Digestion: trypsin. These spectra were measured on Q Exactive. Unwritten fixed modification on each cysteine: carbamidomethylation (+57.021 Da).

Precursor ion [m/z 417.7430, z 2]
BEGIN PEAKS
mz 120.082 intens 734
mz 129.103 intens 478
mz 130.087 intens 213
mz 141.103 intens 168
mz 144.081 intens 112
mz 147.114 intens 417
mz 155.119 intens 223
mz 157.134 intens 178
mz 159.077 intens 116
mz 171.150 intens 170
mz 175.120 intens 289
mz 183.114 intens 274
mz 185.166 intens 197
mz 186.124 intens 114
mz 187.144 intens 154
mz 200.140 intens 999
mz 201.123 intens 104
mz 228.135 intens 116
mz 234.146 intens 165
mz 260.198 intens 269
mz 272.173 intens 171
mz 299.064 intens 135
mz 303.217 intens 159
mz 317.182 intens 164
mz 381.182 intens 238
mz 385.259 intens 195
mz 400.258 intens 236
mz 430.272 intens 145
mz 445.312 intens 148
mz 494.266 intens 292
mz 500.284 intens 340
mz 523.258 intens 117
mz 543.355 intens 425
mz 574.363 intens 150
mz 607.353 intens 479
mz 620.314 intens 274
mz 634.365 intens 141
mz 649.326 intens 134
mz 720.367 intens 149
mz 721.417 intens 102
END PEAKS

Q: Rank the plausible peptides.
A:
#1 NILLM[Oxidation]SK, near certain

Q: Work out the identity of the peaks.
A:
  129.103 y1-H2O
  130.087 y1-NH3
  147.114 y1
  200.140 a2
  228.135 b2
  234.146 y2
  317.182 y3-CH4SO
  381.182 y3
  494.266 y4
  543.355 y5-CH4SO
  607.353 y5

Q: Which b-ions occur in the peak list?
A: b2.

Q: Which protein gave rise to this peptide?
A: Pyruvate kinase (AXX17_At5g55530, A0A178UH02), residues 222 to 228.

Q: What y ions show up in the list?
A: y1, y2, y3, y4 and y5.

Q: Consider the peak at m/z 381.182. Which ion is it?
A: Identity of m/z 381.182: y3 - the last 3 residues (MSK), charge 1+.